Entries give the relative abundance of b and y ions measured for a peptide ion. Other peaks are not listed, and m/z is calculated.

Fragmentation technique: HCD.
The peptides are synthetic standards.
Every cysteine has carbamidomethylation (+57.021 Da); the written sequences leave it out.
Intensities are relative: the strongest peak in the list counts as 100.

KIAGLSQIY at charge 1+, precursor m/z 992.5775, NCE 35
182.081 , 20 (y1)
242.186 , 11 (b2)
295.165 , 20 (y2)
313.223 , 26 (b3)
370.245 , 23 (b4)
423.224 , 8 (y3)
483.329 , 100 (b5)
510.256 , 4 (y4)
698.420 , 93 (b7)
751.398 , 6 (y7)
811.504 , 69 (b8)
864.483 , 2 (y8)

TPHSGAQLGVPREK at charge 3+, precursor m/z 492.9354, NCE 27
147.113 , 1 (y1)
199.108 , 8 (b2)
265.158 , 16 (y4++)
314.692 , 3 (y5++)
336.167 , 4 (b3)
340.162 , 10 (b7++)
343.203 , 6 (y6++)
396.704 , 4 (b8++)
399.745 , 7 (y7++)
423.199 , 1 (b4)
425.214 , 8 (b9++)
463.775 , 1 (y8++)
474.749 , 1 (b10++)
527.804 , 5 (y10++)
529.309 , 100 (y4)
551.257 , 5 (b6)
571.320 , 21 (y11++)
628.378 , 9 (y5)
639.849 , 34 (y12++)
665.847 , 1 (b13++)
679.316 , 22 (b7)
685.399 , 55 (y6)
688.376 , 3 (y13++)
792.400 , 3 (b8)
798.483 , 13 (y7)
849.421 , 24 (b9)
948.490 , 1 (b10)

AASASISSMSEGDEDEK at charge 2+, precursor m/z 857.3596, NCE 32
143.081 , 15 (b2)
147.113 , 6 (y1)
230.114 , 25 (b3)
276.155 , 16 (y2)
301.151 , 7 (b4)
388.183 , 11 (b5)
391.182 , 14 (y3)
501.267 , 3 (b6)
520.225 , 21 (y4)
588.299 , 2 (b7)
635.252 , 9 (y5)
692.273 , 41 (y6)
821.316 , 17 (y7)
908.348 , 49 (y8)
1039.388 , 24 (y9)
1126.421 , 40 (y10)
1213.453 , 100 (y11)
1326.537 , 23 (y12)
1413.569 , 25 (y13)
1484.606 , 4 (y14)
1571.638 , 3 (y15)

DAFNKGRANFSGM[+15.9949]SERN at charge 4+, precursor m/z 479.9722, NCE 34
133.061 , 30 (y1)
187.071 , 24 (b2)
253.122 , 6 (y4++)
289.162 , 26 (y2)
326.640 , 5 (y5++)
334.140 , 9 (b3)
395.204 , 3 (b7++)
418.204 , 28 (y3)
430.722 , 4 (b8++)
448.183 , 2 (b4)
487.744 , 41 (b9++)
505.237 , 100 (y4)
561.278 , 15 (b10++)
604.794 , 5 (b11++)
633.299 , 34 (b6)
633.305 , 34 (b12++)
652.272 , 4 (y5)
709.293 , 7 (y6)
974.480 , 2 (b9)

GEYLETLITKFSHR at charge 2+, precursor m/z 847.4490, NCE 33
175.119 , 70 (y1)
350.135 , 68 (b3)
463.219 , 17 (b4)
546.278 , 38 (y4)
672.885 , 38 (y11++)
674.373 , 28 (y5)
775.421 , 80 (y6)
888.505 , 100 (y7)
1001.589 , 41 (y8)
1102.637 , 84 (y9)
1231.679 , 82 (y10)

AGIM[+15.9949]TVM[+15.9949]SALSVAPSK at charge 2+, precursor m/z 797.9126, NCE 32
147.113 , 17 (y1)
234.145 , 18 (y2)
242.150 , 29 (b3)
331.198 , 100 (y3)
389.185 , 21 (b4)
402.235 , 61 (y4)
490.233 , 3 (b5)
501.303 , 8 (y5)
553.300 , 3 (y11++)
588.335 , 19 (y6)
677.341 , 4 (y13++)
701.419 , 13 (y7)
772.456 , 8 (y8)
859.488 , 23 (y9)
1006.524 , 36 (y10)
1105.592 , 14 (y11)
1206.640 , 17 (y12)

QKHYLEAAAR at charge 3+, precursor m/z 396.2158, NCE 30
159.100 , 3 (y3++)
175.119 , 29 (y1)
194.619 , 3 (y4++)
197.614 , 1 (b3++)
246.156 , 23 (y2)
257.161 , 1 (b2)
279.145 , 1 (b4++)
315.682 , 1 (y6++)
317.193 , 52 (y3)
388.230 , 100 (y4)
394.220 , 5 (b3)
465.743 , 5 (y8++)
517.273 , 95 (y5)
529.791 , 1 (y9++)
557.283 , 4 (b4)
630.357 , 21 (y6)
793.420 , 9 (y7)

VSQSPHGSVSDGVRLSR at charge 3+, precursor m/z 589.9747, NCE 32
175.119 , 5 (y1)
187.108 , 7 (b2)
315.166 , 3 (b3)
344.217 , 46 (y6++)
402.198 , 6 (b4)
538.296 , 5 (y10++)
566.807 , 32 (y11++)
635.337 , 20 (y12++)
683.863 , 100 (y13++)
687.426 , 7 (y6)
727.379 , 51 (y14++)
791.408 , 10 (y15++)
834.924 , 17 (y16++)
1081.491 , 6 (b11)

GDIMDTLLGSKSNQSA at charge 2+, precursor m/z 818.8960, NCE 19
177.087 , 7 (y2)
286.140 , 13 (b3)
305.146 , 5 (y3)
417.180 , 6 (b4)
419.188 , 2 (y4)
506.221 , 6 (y5)
532.207 , 7 (b5)
566.289 , 1 (b11++)
633.255 , 13 (b6)
634.315 , 13 (y6)
666.827 , 3 (b13++)
676.330 , 5 (y13++)
721.348 , 20 (y7)
730.856 , 36 (b14++)
732.872 , 3 (y14++)
746.339 , 36 (b7)
774.372 , 25 (b15++)
778.369 , 100 (y8)
790.385 , 3 (y15++)
859.423 , 40 (b8)
891.453 , 53 (y9)
916.444 , 9 (b9)
1003.477 , 6 (b10)
1004.537 , 13 (y10)
1105.585 , 9 (y11)
1131.571 , 4 (b11)
1218.604 , 4 (b12)
1220.612 , 11 (y12)
1332.646 , 6 (b13)
1351.652 , 3 (y13)
1460.705 , 3 (b14)

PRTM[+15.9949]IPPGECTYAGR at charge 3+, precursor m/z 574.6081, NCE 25
175.119 , 2 (y1)
232.140 , 3 (y2)
251.626 , 3 (b4++)
254.161 , 1 (b2)
284.148 , 1 (y5++)
303.178 , 6 (y3)
308.168 , 9 (b5++)
356.694 , 29 (b6++)
364.163 , 8 (y6++)
405.221 , 4 (b7++)
428.685 , 1 (y7++)
433.731 , 6 (b8++)
466.241 , 11 (y4)
498.253 , 14 (b9++)
502.244 , 8 (b4)
505.722 , 5 (y9++)
554.248 , 100 (y10++)
567.289 , 17 (y5)
578.268 , 9 (b10++)
610.790 , 1 (y11++)
615.328 , 60 (b5)
628.792 , 4 (b11++)
710.323 , 2 (b12++)
727.319 , 19 (y6)
745.842 , 2 (b13++)
812.882 , 2 (y14++)
856.362 , 3 (y7)
866.455 , 3 (b8)
913.383 , 9 (y8)
995.498 , 5 (b9)
1010.436 , 19 (y9)
1107.489 , 5 (y10)

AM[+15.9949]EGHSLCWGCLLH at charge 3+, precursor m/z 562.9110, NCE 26
156.077 , 53 (y1)
219.080 , 20 (b2)
269.161 , 15 (y2)
300.152 , 7 (y5++)
382.245 , 9 (y3)
393.192 , 9 (y6++)
451.678 , 28 (b8++)
473.207 , 16 (y7++)
542.276 , 17 (y4)
573.229 , 7 (b10++)
599.297 , 87 (y5)
629.235 , 8 (b6)
653.244 , 8 (b11++)
670.305 , 24 (y11++)
734.827 , 100 (y12++)
742.319 , 27 (b7)
785.376 , 70 (y6)
808.344 , 20 (y13++)
902.349 , 47 (b8)
945.407 , 36 (y7)
1058.491 , 7 (y8)
1145.523 , 8 (y9)

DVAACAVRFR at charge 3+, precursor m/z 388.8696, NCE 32
175.119 , 26 (y1)
215.103 , 11 (b2)
286.140 , 1 (b3)
289.182 , 2 (y4++)
322.187 , 9 (y2)
324.701 , 4 (y5++)
404.716 , 14 (y6++)
440.235 , 29 (y7++)
475.753 , 100 (y8++)
478.288 , 2 (y3)
525.287 , 1 (y9++)
577.357 , 2 (y4)
648.394 , 3 (y5)
808.425 , 3 (y6)